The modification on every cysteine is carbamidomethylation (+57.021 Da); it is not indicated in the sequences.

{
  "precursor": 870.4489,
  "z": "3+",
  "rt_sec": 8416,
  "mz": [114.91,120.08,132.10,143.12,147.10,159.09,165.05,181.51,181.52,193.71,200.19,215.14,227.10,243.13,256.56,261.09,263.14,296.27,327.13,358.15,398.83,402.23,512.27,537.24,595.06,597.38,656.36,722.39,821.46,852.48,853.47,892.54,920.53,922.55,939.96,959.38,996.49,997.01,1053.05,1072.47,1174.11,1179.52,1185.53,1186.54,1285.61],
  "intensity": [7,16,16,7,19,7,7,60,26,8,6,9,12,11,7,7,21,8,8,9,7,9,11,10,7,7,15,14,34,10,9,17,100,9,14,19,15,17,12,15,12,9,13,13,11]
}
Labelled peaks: 132.10 (y1 +L), 263.14 (y2 +M), 722.39 (b7), 821.46 (b8 +V), 920.53 (b9 +V), 939.96 (b18²⁺), 996.49 (b19²⁺ +L), 1053.05 (b20²⁺ +L), 1174.11 (b22²⁺ +LE), 402.23 (b8-H2O²⁺), 892.54 (a9), 358.15 (int(PEM))
Ranking:
  GPRPVQSVVPEMEESGAQLLLEML 0.90
Modified residues: none
Formula: C113H189N29O37S2
Mass error: +0.3 ppm
Intensity explained: 40%
Cleavages seen: 8 of 23
Taxon: Homo sapiens
Termini: one end was not made by the enzyme

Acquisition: Sample species: Homo sapiens. Recorded for this sample: strain: HEK293T; material: cells; genotype: overexpression of FLAG-tagged LARS; extract: anti-FLAG affinity purification, in-gel digest of LARS band. Proteins were subjected to digestion with trypsin. Recorded on Orbitrap Eclipse.